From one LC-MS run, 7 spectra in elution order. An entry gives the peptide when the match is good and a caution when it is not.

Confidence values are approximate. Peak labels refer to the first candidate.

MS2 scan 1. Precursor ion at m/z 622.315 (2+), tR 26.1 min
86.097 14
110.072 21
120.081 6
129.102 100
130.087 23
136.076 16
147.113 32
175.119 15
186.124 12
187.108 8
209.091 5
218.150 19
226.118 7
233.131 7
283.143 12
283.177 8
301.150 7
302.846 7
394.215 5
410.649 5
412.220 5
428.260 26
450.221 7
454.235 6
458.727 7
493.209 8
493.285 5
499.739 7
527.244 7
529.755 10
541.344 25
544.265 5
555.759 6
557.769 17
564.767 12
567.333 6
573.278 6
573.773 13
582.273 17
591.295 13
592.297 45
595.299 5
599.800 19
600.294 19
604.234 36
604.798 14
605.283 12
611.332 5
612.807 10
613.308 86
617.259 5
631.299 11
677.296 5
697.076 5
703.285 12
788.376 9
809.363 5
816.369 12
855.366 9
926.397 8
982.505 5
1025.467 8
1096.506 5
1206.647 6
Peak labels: 175.119: y1 +R; 428.260: y4 +PGV; 541.344: y5 +I; 529.755: y10^2; 186.124: b2 +KG; 394.215: b4 +HA; 493.285: b5 +V; 703.285: b7 +GD(ca); 816.369: b8 +I; 677.296: y6-17; 788.376: a8; 613.308: prec-18^2; 86.097: imm(L/I); 110.072: imm(H)
Best match: KGHAVGDIPGVR with a calcium ion in place of two protons (+37.947 Da); the site is not settled, 90%

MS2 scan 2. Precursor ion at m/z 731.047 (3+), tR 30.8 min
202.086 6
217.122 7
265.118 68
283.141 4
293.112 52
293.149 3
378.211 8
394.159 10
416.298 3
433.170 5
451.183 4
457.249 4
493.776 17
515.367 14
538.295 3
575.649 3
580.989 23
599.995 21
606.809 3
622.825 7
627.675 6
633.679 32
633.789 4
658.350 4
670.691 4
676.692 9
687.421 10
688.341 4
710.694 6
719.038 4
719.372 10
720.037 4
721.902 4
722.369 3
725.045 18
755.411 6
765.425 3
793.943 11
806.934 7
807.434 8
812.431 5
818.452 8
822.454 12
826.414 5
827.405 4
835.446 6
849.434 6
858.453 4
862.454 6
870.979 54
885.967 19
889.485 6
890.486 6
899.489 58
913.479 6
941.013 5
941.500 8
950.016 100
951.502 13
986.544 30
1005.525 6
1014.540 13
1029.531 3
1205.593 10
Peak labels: 416.298: y3 +LRK; 515.367: y4 +V; 687.421: y6 +GD; 818.452: y7 +M; 889.485: y8 +A; 986.544: y9 +P; 493.776: y9^2; 765.425: y14^2; 793.943: y15^2 +G; 822.454: y16^2 +G; 870.979: y17^2 +P; 899.489: y18^2 +G; 599.995: y18^3; 950.016: y19^2 +T; 633.679: y19^3; 1014.540: y20^2 +E; 676.692: y20^3; 293.112: b2 +YE; 394.159: b3 +T; 451.183: b4 +G; 1205.593: b12; 890.486: y18-18^2; 941.013: y19-18^2; 941.500: y19-17^2; 1005.525: y20-18^2; 433.170: b4-18; 265.118: a2; 725.045: prec-18^3
Best match: YETGPGGTSR(me)GKPAMGDVLRK, 60% / YETGPGGTSRGK(me)PAMGDVLRK, 25% / something else, 15%

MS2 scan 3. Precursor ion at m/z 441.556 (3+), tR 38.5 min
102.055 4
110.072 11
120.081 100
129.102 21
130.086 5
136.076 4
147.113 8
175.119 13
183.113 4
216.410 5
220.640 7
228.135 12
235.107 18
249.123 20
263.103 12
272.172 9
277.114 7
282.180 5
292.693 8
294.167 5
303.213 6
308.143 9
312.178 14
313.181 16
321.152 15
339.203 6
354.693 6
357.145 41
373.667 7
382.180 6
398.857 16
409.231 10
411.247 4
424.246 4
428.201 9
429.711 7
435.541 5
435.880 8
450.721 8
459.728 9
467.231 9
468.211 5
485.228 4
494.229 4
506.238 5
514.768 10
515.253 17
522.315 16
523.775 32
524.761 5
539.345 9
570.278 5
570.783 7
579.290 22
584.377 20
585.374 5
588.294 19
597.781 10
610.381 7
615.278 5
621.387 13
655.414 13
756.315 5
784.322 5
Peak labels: 147.113: y1 +K; 303.213: y2 +R; 220.640: y3^2 +H; 539.345: y4 +V; 610.381: y5 +A; 382.180: y6^2 +D(ca); 467.231: y8^2 +AV; 523.775: y9^2 +L; 588.294: y10^2 +E; 277.114: b2 +FE; 784.322: b7; 129.102: y1-18; 130.086: y1-17; 522.315: y4-17; 373.667: y6-17^2; 514.768: y9-18^2; 515.253: y9-17^2; 579.290: y10-18^2; 249.123: a2; 435.880: prec-17^3; 294.167: internal-HR; 102.055: imm(E); 110.072: imm(H); 120.081: imm(F)
Best match: FELAVDAVHRK with a calcium ion in place of two protons (+37.947 Da) (unlocalised), 90%

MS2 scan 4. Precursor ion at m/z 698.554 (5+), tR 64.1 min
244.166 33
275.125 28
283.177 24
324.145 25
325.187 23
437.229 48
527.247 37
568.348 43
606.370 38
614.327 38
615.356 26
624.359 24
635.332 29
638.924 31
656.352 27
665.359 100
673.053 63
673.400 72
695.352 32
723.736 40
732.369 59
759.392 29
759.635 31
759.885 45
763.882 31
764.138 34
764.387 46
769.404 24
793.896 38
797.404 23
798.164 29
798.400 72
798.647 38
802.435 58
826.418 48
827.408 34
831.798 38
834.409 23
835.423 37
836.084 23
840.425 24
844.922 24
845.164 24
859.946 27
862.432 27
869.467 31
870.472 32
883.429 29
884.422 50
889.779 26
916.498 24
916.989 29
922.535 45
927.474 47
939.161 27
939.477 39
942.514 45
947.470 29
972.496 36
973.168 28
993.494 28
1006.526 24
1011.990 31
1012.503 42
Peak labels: none
Best match: no confident match

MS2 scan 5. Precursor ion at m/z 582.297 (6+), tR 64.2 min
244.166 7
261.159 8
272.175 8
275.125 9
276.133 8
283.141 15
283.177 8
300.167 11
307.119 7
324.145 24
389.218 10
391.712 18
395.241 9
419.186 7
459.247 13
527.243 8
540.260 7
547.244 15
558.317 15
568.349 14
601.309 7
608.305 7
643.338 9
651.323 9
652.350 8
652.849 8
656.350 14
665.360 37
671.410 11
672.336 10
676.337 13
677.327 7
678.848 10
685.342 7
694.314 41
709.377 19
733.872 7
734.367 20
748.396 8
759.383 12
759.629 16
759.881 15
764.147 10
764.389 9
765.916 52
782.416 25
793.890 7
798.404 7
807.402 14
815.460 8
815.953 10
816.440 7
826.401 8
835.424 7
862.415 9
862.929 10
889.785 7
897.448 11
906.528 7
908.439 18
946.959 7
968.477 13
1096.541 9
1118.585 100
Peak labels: none
Best match: no reliable match

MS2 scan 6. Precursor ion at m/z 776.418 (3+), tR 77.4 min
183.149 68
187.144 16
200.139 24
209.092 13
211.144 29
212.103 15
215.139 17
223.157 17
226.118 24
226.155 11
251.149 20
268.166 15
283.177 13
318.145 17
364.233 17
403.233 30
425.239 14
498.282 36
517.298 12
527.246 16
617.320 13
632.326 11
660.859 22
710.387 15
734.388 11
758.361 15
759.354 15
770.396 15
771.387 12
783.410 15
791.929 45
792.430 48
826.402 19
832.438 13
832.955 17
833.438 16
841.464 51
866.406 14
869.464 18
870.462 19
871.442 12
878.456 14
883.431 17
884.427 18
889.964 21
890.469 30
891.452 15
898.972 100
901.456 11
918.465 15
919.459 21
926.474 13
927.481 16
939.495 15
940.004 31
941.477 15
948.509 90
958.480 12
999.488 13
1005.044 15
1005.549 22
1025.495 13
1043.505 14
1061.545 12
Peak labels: 498.282: y7^2; 660.859: y10^2 +PLD; 710.387: y11^2 +V; 791.929: y12^2 +Y; 841.464: y13^2 +V; 898.972: y14^2 +D; 948.509: y15^2 +V; 1005.044: y16^2 +I; 318.145: b3 +YGP; 783.410: y12-17^2; 832.955: y13-17^2; 889.964: y14-18^2; 890.469: y14-17^2; 939.495: y15-18^2; 940.004: y15-17^2; 941.477: b16-17^2; 770.396: prec-17^3; 268.166: internal-GPI; 425.239: internal-PIVD; 792.430: y12^2+i; 1005.549: y16^2+i
Best match: YGPIVDVYVPLDFYTRRPR via the M+1 peak, 90%

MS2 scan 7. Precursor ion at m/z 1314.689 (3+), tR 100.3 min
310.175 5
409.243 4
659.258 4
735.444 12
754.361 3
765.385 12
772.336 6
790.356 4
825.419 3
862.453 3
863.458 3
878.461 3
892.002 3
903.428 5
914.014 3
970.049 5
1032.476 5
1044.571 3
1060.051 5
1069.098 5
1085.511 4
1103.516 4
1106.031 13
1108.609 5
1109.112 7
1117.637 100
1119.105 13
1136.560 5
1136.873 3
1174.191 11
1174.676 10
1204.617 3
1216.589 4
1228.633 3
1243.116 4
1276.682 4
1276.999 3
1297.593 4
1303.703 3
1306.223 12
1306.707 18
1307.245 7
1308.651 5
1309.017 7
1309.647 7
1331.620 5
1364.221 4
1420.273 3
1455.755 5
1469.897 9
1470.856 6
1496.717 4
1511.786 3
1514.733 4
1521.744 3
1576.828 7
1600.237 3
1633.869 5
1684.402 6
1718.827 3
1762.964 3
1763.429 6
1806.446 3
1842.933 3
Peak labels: 310.175: y2 +YK; 409.243: y3 +V; 862.453: y7; 1469.897: y12; 735.444: y12^2; 892.002: y15^2 +PTD; 970.049: y16^2 +R; 1069.098: y18^2 +PT; 1117.637: y19^2 +P; 1174.191: y20^2 +L; 1306.223: y22^2 +C(triox)I; 1420.273: y24^2 +LD; 1455.755: y25^2 +A; 1576.828: y27^2 +LE; 1762.964: y31^2; 1806.446: y32^2 +S; 790.356: b9; 903.428: b10 +L; 1032.476: b11 +E; 1103.516: b12 +A; 1216.589: b13 +L; 1331.620: b14 +D; 1108.609: y19-18^2; 1109.112: y19-17^2; 1511.786: y26-17^2; 659.258: b8-18; 772.336: b9-18; 1085.511: b12-18; 1309.017: prec-17^3; 863.458: y7+i
Best match: DGSASGTTLLEALDC(triox)ILPPTRPTDKPLRLPLQDVYK, 40% / something else, 60%

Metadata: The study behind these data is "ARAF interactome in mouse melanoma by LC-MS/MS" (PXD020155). Origin (species): Mus musculus. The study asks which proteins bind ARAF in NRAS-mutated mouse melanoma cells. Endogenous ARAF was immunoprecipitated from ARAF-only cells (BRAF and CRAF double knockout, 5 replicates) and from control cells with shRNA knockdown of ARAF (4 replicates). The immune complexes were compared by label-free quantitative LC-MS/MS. Sample conditions: strain: NRAS-mutated mouse melanoma cells; material: cultured melanoma cells; medium: HAM F-12 with 10% fetal bovine serum; extract: anti-ARAF immunoprecipitation, on-bead tryptic digest. Proteins were proteolysed with trypsin. Instrument used: Q Exactive HF-X. Fragmentation used: HCD.